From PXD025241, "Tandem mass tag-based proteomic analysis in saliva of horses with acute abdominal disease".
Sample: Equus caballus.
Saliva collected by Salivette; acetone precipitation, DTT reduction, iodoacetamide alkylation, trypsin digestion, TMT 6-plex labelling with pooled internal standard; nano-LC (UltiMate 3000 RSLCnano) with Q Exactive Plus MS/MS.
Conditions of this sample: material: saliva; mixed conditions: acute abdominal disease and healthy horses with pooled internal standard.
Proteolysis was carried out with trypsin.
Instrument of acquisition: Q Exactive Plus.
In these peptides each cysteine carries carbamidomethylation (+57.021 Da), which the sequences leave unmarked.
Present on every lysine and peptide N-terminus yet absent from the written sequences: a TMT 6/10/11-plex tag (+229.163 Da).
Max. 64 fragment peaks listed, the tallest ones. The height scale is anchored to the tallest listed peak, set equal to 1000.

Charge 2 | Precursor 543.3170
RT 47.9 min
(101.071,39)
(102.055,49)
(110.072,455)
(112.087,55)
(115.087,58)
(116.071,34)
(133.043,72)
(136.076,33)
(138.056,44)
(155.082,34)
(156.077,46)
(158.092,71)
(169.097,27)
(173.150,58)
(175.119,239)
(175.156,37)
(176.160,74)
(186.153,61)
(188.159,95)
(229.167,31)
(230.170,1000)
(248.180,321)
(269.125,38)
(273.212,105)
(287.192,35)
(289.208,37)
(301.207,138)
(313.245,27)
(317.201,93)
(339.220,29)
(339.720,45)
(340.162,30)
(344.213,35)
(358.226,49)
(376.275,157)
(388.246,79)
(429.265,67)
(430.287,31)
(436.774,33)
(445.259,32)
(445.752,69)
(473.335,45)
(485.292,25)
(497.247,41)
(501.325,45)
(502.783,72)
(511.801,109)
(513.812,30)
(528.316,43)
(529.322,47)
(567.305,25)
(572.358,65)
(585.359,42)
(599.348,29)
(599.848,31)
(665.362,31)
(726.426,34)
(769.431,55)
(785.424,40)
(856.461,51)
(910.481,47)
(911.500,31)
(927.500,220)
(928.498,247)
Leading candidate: ALSAPGNAR
Estimated confidence: high
Modifications: only the fixed ones
Matched intensity: 33%
Cleavages seen: 5 of 8
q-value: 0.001
Stretches of unproven order: L2-S3, P5-G6, N7-A8
Annotation:
| m/z | ion |
|---|---|
| 112.087 | Imm-R-NH3 |
| 158.092 | y1-NH3 |
| 175.119 | y1 |
| 230.170 | intact tag |
| 273.212 | a1 |
| 301.207 | b1 |
| 497.247 | y5-NH3 |
| 501.325 | b3 |
| 572.358 | b4 |
| 726.426 | b6 |
| 785.424 | y8 |